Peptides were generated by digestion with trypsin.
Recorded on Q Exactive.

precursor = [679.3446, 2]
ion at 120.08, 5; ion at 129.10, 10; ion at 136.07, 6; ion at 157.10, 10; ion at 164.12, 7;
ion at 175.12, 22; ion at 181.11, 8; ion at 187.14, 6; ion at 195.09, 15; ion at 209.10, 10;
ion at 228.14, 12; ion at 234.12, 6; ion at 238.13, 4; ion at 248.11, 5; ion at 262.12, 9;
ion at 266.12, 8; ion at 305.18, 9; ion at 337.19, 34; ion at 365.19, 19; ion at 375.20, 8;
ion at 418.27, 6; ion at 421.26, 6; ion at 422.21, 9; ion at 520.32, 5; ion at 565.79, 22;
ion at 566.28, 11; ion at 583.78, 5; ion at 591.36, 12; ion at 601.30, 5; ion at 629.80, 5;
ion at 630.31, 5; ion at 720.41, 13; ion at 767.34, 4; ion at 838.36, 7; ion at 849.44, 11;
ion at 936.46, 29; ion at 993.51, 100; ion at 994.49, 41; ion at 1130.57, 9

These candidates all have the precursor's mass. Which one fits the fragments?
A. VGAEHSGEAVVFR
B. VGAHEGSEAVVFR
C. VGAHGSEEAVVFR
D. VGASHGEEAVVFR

C fits best. Matching b and y ions: 13 for A, 15 for B, 18 for C and 14 for D.

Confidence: 99%
Ion assignments: 120.08 immonium F; 129.10 a2+; 157.10 b2+; 175.12 y1+; 181.11 int. AH-CO; 195.09 int. HG; 209.10 int. AH; 228.14 b3+; 266.12 int. GAH; 337.19 a4+; 365.19 b4+; 421.26 y3+; 422.21 b5+; 520.32 y4+; 565.79 y10++; 591.36 y5+; 601.30 y11++; 629.80 y12++; 720.41 y6+; 767.34 b8+; 838.36 b9+; 849.44 y7+; 936.46 y8+; 993.51 y9+; 1130.57 y10+